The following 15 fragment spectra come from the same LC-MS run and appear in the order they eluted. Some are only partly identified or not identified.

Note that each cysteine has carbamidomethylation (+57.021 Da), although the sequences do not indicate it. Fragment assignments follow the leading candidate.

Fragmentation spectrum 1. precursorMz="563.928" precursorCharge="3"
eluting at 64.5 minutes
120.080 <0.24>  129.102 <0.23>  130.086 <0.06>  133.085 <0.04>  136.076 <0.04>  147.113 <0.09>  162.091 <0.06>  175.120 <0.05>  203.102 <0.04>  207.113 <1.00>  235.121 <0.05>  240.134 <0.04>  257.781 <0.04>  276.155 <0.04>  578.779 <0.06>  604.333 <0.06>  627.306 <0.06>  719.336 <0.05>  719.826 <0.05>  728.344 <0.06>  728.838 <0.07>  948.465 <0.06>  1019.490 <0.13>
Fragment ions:
| m/z | ion |
|---|---|
| 147.113 | y1 +K |
| 276.155 | y2 +E |
| 604.333 | y5 +SQI |
| 948.465 | y8 +SEQ |
| 1019.490 | y9 +A |
| 578.779 | y10 2+ +H |
| 627.306 | y11 2+ +P |
| 728.344 | y13 2+ +DS |
| 129.102 | y1-H2O |
| 130.086 | y1-NH3 |
| 719.336 | y13-H2O 2+ |
| 719.826 | y13-NH3 2+ |
| 207.113 | a2 |
| 120.080 | immonium F |
First choice: SFDSPHASEQSQIEK, high, 99%
Molecular formula: C71H108N20O28 | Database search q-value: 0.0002 | Species: Caenorhabditis elegans | Observed mass: 1688.762 Da

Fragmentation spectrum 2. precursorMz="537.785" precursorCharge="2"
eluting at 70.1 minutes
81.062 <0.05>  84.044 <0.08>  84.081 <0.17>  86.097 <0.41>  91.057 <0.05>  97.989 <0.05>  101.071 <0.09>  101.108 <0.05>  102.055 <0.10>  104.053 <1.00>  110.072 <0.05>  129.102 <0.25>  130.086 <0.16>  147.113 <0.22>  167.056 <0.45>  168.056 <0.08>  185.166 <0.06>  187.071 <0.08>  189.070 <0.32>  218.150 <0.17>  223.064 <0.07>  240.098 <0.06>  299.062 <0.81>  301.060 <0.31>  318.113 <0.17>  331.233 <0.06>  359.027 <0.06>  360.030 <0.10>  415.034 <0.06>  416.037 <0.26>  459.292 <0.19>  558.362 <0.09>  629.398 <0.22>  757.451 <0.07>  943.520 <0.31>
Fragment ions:
| m/z | ion |
|---|---|
| 147.113 | y1 +K |
| 218.150 | y2 +A |
| 331.233 | y3 +L |
| 459.292 | y4 +Q |
| 558.362 | y5 +V |
| 629.398 | y6 +A |
| 757.451 | y7 +Q |
| 943.520 | y9 +GE |
| 189.070 | b2 +MG |
| 318.113 | b3 +E |
| 129.102 | y1-H2O |
| 130.086 | y1-NH3 |
| 187.071 | int. GE |
| 84.044 | immonium E-H2O |
| 84.081 | immonium K-NH3 |
| 86.097 | immonium L/I |
| 101.071 | immonium Q |
| 101.108 | immonium K |
| 102.055 | immonium E |
| 104.053 | immonium M |
First choice: MGEQAVQLAK, high, 99%
Molecular formula: C45H79N13O15S | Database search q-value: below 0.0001 | Species: Caenorhabditis elegans | Observed mass: 1073.555 Da

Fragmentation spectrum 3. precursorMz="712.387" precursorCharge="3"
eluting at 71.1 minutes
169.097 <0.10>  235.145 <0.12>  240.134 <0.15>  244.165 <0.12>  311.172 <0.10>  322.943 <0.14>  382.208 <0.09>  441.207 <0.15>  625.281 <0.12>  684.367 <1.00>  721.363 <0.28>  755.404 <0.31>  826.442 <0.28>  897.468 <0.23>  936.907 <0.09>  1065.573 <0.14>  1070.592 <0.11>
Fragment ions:
| m/z | ion |
|---|---|
| 244.165 | y2 +PK |
| 684.367 | y8 |
| 755.404 | y9 +A |
| 826.442 | y10 +A |
| 897.468 | y11 +A |
| 1065.573 | y13 +PA |
| 1070.592 | b12 |
| 169.097 | int. AP |
| 240.134 | int. APA |
| 311.172 | int. APAA |
| 382.208 | int. PAAAA |
| 441.207 | int. PSGGAA |
First choice: VKLSSVPSGGSAPAAAAPSGGAAPK, fairly high, 90%
Molecular formula: C92H155N27O31 | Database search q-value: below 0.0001 | Species: Caenorhabditis elegans | Observed mass: 2134.139 Da

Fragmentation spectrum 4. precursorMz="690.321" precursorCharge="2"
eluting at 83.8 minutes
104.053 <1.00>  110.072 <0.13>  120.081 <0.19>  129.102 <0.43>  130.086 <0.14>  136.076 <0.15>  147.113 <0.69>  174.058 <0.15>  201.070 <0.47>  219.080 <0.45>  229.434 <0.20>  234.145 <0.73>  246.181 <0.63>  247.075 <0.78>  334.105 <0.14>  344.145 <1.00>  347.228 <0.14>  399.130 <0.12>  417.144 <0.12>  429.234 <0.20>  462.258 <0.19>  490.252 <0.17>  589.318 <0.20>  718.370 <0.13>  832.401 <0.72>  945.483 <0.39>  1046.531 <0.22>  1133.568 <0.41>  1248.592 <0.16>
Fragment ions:
| m/z | ion |
|---|---|
| 147.113 | y1 +K |
| 246.181 | y2 +V |
| 490.252 | y4 +ED |
| 589.318 | y5 +V |
| 718.370 | y6 +E |
| 832.401 | y7 +N |
| 945.483 | y8 +L |
| 1046.531 | y9 +T |
| 1133.568 | y10 +S |
| 1248.592 | y11 +D |
| 247.075 | b2 +MD |
| 334.105 | b3 +S |
| 129.102 | y1-H2O |
| 130.086 | y1-NH3 |
| 417.144 | b4-H2O |
| 219.080 | a2 |
| 344.145 | int. VED |
| 104.053 | immonium M |
First choice: MDSTLNEVEDVK, high, 99%
Molecular formula: C56H94N14O24S | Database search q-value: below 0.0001 | Species: Caenorhabditis elegans | Observed mass: 1378.627 Da

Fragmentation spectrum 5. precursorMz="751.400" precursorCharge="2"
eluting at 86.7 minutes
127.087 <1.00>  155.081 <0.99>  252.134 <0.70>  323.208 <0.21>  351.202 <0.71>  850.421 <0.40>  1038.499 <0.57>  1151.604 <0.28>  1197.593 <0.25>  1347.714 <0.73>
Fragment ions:
| m/z | ion |
|---|---|
| 850.421 | y7 |
| 1038.499 | y9 +ST |
| 1151.604 | y10 +I |
| 1347.714 | y12 +PV |
| 155.081 | b2 +GP |
| 252.134 | b3 +P |
| 351.202 | b4 +V |
| 127.087 | a2 |
| 323.208 | a4 |
First choice: GPPVISTPDVQYTK, fairly high, 90%
Molecular formula: C68H108N16O22 | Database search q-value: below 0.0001 | Species: Caenorhabditis elegans | Observed mass: 1500.785 Da

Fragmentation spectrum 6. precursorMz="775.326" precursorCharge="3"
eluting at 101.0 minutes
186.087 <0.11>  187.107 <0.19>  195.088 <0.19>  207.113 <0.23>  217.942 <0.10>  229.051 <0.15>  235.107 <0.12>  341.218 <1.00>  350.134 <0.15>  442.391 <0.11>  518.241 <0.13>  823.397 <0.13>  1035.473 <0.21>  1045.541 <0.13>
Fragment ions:
| m/z | ion |
|---|---|
| 823.397 | y6 |
| 1035.473 | y8 +PD |
| 518.241 | y8 2+ |
| 235.107 | b2 +FS |
| 350.134 | b3 +D |
| 207.113 | a2 |
First choice: FSDFEGQFDDTPDEDEFRK, low, 60%
Observed mass: 2322.956 Da

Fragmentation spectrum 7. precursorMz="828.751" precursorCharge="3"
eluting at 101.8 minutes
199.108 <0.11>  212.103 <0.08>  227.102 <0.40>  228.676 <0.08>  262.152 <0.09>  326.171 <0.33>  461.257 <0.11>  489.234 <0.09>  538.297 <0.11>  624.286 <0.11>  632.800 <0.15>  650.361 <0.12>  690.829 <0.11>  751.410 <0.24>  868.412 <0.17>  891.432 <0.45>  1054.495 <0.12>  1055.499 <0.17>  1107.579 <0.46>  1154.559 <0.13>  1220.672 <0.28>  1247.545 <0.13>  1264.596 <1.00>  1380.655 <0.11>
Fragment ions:
| m/z | ion |
|---|---|
| 262.152 | y2 +SR |
| 538.297 | y4 +YI |
| 868.412 | y7 +SNE |
| 1264.596 | y11 |
| 632.800 | y11 2+ |
| 650.361 | b6 |
| 751.410 | b7 +T |
| 461.257 | b9 2+ +LG |
| 1107.579 | b11 +AD |
| 1220.672 | b12 +I |
| 1055.499 | b20 2+ |
| 1247.545 | y11-NH3 |
| 624.286 | y11-NH3 2+ |
| 212.103 | int. PN |
| 326.171 | int. DIP |
First choice: HLISAQTLGADIPNNASNEYISR, fairly high, 90%
Molecular formula: C106H170N32O37 | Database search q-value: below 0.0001 | Species: Caenorhabditis elegans | Observed mass: 2483.231 Da

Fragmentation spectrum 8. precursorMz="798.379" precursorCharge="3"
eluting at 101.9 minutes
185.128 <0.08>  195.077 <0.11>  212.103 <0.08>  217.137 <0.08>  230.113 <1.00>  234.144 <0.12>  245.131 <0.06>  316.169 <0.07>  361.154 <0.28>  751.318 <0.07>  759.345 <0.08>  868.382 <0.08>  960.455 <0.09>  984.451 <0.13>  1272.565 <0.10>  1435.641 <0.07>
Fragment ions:
| m/z | ion |
|---|---|
| 234.144 | y2 +SK |
| 759.345 | y6 |
| 984.451 | y8 +PQ |
| 1272.565 | y11 +SSN |
| 1435.641 | y12 +Y |
| 868.382 | y16 2+ |
| 960.455 | y18 2+ +AL |
| 230.113 | b2 +TQ |
| 361.154 | b3 +M |
| 212.103 | b2-H2O |
| 185.128 | int. LA |
| 217.137 | int. ML-CO |
| 245.131 | int. ML |
| 316.169 | int. MLA |
| 751.318 | int. PQHCLD |
First choice: TQMLALASAAYSSNPQHCLDSK, fairly high, 90%
Molecular formula: C100H161N29O35S2 | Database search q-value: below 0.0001 | Species: Caenorhabditis elegans | Observed mass: 2392.115 Da

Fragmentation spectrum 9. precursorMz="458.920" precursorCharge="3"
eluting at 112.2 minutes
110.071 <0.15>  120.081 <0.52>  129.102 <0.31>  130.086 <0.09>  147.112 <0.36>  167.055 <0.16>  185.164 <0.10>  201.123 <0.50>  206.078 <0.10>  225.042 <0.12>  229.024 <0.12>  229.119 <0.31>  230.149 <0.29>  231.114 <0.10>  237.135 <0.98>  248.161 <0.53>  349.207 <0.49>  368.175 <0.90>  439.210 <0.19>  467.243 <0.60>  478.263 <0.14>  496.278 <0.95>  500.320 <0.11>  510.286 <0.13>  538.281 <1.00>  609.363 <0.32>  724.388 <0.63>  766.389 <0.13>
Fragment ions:
| m/z | ion |
|---|---|
| 147.112 | y1 +K |
| 248.161 | y2 +T |
| 349.207 | y3 +T |
| 496.278 | y4 +F |
| 609.363 | y5 +I |
| 724.388 | y6 +D |
| 237.135 | b2 +VH |
| 368.175 | b3 +M |
| 467.243 | b4 +V |
| 538.281 | b5 +A |
| 766.389 | b7 +ID |
| 129.102 | y1-H2O |
| 130.086 | y1-NH3 |
| 230.149 | y2-H2O |
| 478.263 | y4-H2O |
| 510.286 | a5 |
| 201.123 | int. ID-CO |
| 229.119 | int. ID |
| 231.114 | int. MV |
| 439.210 | int. HMVA |
| 110.071 | immonium H |
| 120.081 | immonium F |
First choice: VHMVAIDIFTTK, high, 99%
Molecular formula: C63H103N15O17S | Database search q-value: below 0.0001 | Species: Caenorhabditis elegans | Observed mass: 1373.738 Da

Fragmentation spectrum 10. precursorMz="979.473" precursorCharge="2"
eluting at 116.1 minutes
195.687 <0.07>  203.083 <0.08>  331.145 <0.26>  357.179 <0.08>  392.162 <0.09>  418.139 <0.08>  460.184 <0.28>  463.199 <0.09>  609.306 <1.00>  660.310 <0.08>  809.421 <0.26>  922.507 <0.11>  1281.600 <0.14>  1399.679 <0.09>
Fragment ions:
| m/z | ion |
|---|---|
| 609.306 | y5 |
| 809.421 | y7 +SI |
| 922.507 | y8 +I |
| 1399.679 | y12 |
| 203.083 | b2 +MA |
| 331.145 | b3 +Q |
| 460.184 | b4 +E |
| 357.179 | int. QEV |
| 392.162 | int. PYM |
| 463.199 | int. PYMA |
First choice: MAQEVYNEAISIPYMAK, fairly high, 90%
Molecular formula: C87H136N20O27S2 | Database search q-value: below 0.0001 | Species: Caenorhabditis elegans | Observed mass: 1956.931 Da

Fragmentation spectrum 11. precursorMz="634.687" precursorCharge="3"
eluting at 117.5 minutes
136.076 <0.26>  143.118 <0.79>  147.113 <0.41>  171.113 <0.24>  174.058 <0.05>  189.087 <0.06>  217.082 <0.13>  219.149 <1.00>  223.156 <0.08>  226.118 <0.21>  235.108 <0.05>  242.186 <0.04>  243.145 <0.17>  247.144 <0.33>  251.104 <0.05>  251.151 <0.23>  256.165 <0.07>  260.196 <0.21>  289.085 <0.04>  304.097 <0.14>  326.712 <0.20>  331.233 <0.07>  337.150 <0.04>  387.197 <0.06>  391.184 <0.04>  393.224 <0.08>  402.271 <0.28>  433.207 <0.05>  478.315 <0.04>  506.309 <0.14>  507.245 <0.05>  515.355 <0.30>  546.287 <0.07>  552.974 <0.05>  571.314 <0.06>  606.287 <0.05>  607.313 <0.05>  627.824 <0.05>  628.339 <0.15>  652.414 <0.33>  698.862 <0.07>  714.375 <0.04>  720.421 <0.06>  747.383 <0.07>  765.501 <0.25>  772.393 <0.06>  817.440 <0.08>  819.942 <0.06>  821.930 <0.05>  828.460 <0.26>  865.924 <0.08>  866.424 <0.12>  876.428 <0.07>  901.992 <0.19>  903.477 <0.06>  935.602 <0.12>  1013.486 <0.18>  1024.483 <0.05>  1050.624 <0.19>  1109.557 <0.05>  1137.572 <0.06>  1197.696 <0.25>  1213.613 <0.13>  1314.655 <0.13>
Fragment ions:
| m/z | ion |
|---|---|
| 147.113 | y1 +K |
| 260.196 | y2 +L |
| 331.233 | y3 +A |
| 402.271 | y4 +A |
| 515.355 | y5 +L |
| 652.414 | y6 +H |
| 326.712 | y6 2+ |
| 765.501 | y7 +I |
| 935.602 | y9 +GI |
| 1050.624 | y10 +D |
| 1197.696 | y11 +F |
| 720.421 | y13 2+ +NK |
| 828.460 | y15 2+ +SE |
| 901.992 | y16 2+ +F |
| 247.144 | b2 +VF |
| 1024.483 | b9 |
| 821.930 | b15 2+ |
| 242.186 | y2-H2O |
| 819.942 | y15-NH3 2+ |
| 219.149 | a2 |
| 143.118 | int. GI-CO |
| 171.113 | int. GI |
| 189.087 | int. SE-CO |
| 217.082 | int. SE |
| 223.156 | int. IH-CO |
| 235.108 | int. FS |
| 243.145 | int. NK |
| 251.151 | int. IH |
| 256.165 | int. LAA |
| 393.224 | int. HLAA |
| 433.207 | int. FDGI |
First choice: VFSENKFDGIIHLAALK, high, 99%
Molecular formula: C89H140N22O24 | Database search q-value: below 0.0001 | Species: Caenorhabditis elegans | Observed mass: 1901.039 Da

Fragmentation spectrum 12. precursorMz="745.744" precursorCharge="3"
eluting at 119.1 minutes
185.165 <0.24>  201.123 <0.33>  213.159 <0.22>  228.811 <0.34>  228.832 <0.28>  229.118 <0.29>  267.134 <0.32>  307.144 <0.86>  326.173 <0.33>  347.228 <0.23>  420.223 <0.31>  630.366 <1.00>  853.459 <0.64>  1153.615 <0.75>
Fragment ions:
| m/z | ion |
|---|---|
| 347.228 | y3 +SLK |
| 853.459 | y7 |
| 1153.615 | y11 |
First choice: QSAQDKIVLVGSGVTLYESLK, low, 60%
Observed mass: 2234.210 Da

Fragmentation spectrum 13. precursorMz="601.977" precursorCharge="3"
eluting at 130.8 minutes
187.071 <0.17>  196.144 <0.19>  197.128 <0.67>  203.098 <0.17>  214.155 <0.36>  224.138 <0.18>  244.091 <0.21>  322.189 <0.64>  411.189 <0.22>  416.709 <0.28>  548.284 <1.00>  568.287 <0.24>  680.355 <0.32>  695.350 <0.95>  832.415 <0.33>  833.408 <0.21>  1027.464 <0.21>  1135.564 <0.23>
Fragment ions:
| m/z | ion |
|---|---|
| 322.189 | y2 +FR |
| 548.284 | y4 +PE |
| 695.350 | y5 +F |
| 832.415 | y6 +H |
| 416.709 | y6 2+ |
| 1135.564 | y9 +GFV |
| 568.287 | y9 2+ |
| 680.355 | y11-NH3 2+ |
| 224.138 | b2-H2O |
| 411.189 | b4-NH3 |
| 214.155 | a2 |
| 187.071 | int. AD |
| 244.091 | int. DQ |
First choice: QLADQLGFVHFPEFR, fairly high, 90%
Molecular formula: C85H122N22O22 | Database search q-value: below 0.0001 | Species: Caenorhabditis elegans | Observed mass: 1802.909 Da

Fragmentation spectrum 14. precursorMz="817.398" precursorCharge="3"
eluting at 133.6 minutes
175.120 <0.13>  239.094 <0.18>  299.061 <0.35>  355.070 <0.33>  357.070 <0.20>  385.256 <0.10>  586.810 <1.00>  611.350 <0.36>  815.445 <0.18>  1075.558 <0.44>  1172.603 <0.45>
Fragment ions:
| m/z | ion |
|---|---|
| 175.120 | y1 +R |
| 385.256 | y3 +PL |
| 611.350 | y5 +PE |
| 815.445 | y7 +GF |
| 1075.558 | y9 +PY |
| 1172.603 | y10 +P |
| 586.810 | y10 2+ |
First choice: SVVDFM(ox)QGNVGQPPYGFPEPLR, fairly high, 90%
Molecular formula: C111H164N28O33S | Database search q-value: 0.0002 | Species: Caenorhabditis elegans | Observed mass: 2449.172 Da

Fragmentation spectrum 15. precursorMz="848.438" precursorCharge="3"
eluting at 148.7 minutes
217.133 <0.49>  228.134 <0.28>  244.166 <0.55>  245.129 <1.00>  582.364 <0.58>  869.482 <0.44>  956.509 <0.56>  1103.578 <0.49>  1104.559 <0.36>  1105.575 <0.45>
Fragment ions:
| m/z | ion |
|---|---|
| 244.166 | y2 +PK |
| 582.364 | y6 |
| 869.482 | y9 +SAE |
| 956.509 | y10 +S |
| 1103.578 | y11 +F |
| 217.133 | int. PF-CO |
| 228.134 | int. LN |
| 245.129 | int. PF |
First choice: FKNTFLNLSMPFFSSAEPIGAPK, low, 60%
Observed mass: 2542.292 Da

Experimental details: The sample comes from Caenorhabditis elegans. Young adult worms sonicated in PTS buffer; biotinylated proteins enriched on streptavidin agarose; reduced, alkylated, trypsin digested, detergent removed, C18 desalted. Sample details: material: whole animals, neuronal proteins labelled by TurboID; genotype: pan-neuronal pkc-1(A160E) gain of function; pan-neuronal TurboID; time: young adult; extract: streptavidin-enriched proteins, total peptides. The peptides come from proteins digested with trypsin. Run on Q Exactive HF, fragmented with HCD.